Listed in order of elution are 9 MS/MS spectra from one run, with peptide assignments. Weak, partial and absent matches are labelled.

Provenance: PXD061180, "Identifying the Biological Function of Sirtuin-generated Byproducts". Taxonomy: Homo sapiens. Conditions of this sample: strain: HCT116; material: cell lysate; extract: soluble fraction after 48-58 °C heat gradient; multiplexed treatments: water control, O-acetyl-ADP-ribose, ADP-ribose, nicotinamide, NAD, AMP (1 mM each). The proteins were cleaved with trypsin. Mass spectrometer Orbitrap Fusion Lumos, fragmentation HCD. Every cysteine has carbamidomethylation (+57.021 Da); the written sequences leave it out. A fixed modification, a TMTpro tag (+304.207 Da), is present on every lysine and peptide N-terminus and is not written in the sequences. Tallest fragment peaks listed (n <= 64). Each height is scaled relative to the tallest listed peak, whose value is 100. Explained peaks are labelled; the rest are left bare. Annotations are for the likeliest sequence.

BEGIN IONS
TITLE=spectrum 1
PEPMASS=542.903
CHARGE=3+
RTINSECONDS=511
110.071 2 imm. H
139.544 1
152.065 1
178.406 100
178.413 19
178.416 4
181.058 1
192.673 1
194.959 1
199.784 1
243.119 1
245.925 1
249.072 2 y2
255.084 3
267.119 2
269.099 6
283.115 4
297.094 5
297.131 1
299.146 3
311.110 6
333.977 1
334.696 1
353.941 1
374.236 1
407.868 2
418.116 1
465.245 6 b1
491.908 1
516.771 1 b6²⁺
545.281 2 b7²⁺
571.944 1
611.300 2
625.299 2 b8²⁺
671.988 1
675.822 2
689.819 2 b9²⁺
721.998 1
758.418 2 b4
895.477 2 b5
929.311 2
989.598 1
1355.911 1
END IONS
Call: CPPVHHGCEDD, highly likely, 90%
Calculated monoisotopic mass: 1625.6887 Da; Protein: Protocadherin Fat 1 (FAT1, Q14517); Taxon: Homo sapiens

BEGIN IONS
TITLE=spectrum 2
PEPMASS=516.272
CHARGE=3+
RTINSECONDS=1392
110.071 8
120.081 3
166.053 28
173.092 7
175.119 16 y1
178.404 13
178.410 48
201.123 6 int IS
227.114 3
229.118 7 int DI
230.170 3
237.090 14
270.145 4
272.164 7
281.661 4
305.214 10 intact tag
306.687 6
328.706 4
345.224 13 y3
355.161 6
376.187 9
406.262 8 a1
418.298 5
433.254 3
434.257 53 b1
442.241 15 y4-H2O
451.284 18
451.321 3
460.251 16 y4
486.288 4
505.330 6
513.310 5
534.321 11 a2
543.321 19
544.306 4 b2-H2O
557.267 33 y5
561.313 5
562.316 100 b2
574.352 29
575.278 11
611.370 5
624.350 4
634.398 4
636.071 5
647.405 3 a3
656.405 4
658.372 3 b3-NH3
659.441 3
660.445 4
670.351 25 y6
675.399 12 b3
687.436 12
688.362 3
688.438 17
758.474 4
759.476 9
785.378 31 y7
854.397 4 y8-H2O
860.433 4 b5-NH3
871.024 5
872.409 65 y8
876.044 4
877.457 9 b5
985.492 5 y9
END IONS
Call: EQISDID(-18.01)DAVR, more likely than not, 65%; EQISDIDD(-18.01)AVR, less likely, 25%
The site of the modification is ambiguous.
Protein: Activated RNA polymerase II transcriptional coactivator p15 (SUB1, P53999); Taxon: Homo sapiens

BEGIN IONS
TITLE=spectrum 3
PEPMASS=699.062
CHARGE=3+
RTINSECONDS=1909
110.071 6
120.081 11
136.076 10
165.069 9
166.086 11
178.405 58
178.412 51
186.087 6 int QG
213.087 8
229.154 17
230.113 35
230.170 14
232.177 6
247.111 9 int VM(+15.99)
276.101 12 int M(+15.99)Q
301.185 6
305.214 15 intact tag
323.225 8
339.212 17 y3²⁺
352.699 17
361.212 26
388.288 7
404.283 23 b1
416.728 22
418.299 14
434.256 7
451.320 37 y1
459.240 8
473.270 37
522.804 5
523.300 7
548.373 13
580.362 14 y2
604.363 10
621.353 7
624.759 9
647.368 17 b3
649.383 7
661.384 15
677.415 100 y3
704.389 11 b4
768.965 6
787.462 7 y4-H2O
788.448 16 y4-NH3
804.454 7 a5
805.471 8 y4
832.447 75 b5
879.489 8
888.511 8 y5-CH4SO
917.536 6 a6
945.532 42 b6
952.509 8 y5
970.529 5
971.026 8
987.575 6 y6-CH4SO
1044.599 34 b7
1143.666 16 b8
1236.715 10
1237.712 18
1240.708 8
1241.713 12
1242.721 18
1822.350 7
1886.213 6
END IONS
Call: VS(+27.99)QGQLVVM(+15.99)QPEK, highly likely, 90%
Calculated monoisotopic mass: 2094.1640 Da; Protein: Protein disulfide-isomerase A4 (PDIA4, P13667); Taxon: Homo sapiens

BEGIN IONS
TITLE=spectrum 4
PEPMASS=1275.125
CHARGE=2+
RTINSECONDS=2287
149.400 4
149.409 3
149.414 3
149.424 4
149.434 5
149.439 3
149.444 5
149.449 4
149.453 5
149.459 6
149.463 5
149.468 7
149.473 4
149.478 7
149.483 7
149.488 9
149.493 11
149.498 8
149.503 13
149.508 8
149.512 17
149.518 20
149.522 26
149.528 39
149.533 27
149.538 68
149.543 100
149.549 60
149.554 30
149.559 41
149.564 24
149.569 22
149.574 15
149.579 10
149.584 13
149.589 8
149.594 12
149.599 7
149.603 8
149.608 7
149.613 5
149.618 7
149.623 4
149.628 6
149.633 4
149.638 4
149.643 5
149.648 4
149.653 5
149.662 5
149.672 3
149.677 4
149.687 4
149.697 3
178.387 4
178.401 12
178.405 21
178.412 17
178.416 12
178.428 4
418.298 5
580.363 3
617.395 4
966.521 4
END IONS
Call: no peptide assigned

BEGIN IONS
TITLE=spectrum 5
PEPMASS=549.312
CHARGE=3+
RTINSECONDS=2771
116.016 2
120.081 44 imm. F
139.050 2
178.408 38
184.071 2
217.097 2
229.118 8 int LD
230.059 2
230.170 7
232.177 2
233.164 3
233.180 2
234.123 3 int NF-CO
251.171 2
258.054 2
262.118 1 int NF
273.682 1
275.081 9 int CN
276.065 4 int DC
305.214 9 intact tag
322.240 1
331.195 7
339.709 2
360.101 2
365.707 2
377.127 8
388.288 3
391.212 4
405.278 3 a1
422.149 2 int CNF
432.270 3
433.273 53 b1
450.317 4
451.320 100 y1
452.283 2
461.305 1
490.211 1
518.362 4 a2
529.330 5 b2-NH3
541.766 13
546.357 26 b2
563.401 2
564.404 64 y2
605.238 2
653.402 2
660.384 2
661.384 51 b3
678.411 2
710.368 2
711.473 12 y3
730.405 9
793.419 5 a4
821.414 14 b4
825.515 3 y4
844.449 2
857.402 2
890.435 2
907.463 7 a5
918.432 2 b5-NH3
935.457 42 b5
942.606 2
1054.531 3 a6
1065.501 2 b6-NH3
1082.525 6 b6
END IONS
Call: QLDCNFLK, almost certain, 99%
Calculated monoisotopic mass: 1644.9155 Da; Protein: 26S proteasome regulatory subunit 10B (PSMC6, P62333); Taxon: Homo sapiens

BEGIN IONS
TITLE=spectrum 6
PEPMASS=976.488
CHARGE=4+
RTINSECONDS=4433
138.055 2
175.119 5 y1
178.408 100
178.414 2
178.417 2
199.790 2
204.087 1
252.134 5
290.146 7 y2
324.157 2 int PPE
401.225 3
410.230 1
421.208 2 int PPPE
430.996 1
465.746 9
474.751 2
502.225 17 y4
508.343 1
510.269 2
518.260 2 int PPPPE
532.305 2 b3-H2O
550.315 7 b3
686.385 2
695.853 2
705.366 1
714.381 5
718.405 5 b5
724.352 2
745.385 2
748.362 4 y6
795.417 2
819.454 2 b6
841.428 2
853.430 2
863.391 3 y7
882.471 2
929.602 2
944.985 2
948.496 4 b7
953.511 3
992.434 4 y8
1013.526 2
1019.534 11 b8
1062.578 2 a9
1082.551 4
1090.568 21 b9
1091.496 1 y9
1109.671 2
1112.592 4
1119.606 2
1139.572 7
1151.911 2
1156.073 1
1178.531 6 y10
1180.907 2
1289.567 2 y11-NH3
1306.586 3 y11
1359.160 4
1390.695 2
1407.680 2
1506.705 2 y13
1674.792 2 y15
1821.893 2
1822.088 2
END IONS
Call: GTSPATEAAPPPPEPVPAAEGPATVQSVEDFVPDDR, highly likely, 90%
Calculated monoisotopic mass: 3901.9182 Da; Protein: Rab-like protein 6 (RABL6, Q3YEC7); Taxon: Homo sapiens

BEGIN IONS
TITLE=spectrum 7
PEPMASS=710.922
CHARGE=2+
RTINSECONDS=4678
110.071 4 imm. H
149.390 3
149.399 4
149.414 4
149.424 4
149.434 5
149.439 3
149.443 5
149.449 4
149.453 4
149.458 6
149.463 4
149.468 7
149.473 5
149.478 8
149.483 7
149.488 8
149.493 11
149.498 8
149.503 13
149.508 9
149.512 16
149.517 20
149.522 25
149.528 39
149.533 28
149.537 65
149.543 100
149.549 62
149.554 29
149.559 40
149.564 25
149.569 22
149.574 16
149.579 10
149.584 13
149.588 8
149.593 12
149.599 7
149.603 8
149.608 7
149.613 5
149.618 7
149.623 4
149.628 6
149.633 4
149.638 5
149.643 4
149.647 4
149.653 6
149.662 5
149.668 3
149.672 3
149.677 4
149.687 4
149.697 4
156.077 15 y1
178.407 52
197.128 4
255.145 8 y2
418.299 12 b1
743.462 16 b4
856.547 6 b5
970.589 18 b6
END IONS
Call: LPLDINPVVH, about even, 55%

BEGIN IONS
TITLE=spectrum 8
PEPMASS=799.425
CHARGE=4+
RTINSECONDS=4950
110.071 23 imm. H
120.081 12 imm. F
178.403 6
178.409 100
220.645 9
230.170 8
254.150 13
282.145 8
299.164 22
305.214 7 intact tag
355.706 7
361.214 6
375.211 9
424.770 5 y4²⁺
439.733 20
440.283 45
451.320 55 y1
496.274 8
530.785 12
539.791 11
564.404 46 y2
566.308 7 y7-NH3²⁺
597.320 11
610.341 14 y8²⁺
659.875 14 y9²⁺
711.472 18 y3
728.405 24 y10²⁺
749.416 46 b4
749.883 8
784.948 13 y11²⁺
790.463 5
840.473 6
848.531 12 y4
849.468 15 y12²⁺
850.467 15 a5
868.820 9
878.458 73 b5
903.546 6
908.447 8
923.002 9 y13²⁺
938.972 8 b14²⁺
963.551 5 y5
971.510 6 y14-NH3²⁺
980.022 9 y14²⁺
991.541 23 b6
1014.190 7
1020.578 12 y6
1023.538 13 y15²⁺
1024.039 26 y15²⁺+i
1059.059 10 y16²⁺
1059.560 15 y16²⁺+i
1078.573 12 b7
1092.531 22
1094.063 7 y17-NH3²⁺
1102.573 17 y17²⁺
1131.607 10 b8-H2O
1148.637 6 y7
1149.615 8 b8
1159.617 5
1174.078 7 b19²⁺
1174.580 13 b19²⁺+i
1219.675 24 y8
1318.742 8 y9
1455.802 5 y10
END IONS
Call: Q(-17.03)GLYELSASNFELHVAQGDHFIK, more likely than not, 70%

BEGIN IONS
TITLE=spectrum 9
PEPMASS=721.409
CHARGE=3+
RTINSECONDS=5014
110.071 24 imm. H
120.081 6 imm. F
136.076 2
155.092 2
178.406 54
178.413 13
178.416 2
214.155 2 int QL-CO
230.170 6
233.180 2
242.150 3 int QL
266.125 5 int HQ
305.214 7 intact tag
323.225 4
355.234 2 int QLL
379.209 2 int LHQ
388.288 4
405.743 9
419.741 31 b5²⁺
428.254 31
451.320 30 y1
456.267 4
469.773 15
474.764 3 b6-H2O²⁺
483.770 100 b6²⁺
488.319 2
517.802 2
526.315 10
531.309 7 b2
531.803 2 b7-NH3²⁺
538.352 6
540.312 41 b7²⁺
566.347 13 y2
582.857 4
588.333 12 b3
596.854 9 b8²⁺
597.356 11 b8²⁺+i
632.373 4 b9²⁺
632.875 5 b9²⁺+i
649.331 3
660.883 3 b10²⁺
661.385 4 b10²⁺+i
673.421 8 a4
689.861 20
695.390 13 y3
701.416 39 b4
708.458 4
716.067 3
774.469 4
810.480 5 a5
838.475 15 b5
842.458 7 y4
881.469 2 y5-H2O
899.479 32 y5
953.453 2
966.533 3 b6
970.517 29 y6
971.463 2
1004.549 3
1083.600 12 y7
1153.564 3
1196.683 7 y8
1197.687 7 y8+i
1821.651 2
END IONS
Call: PEGLHQLLAGFEDK, almost certain, 99%
Calculated monoisotopic mass: 2161.2028 Da; Protein: Inosine triphosphate pyrophosphatase (ITPA, Q9BY32); Taxon: Homo sapiens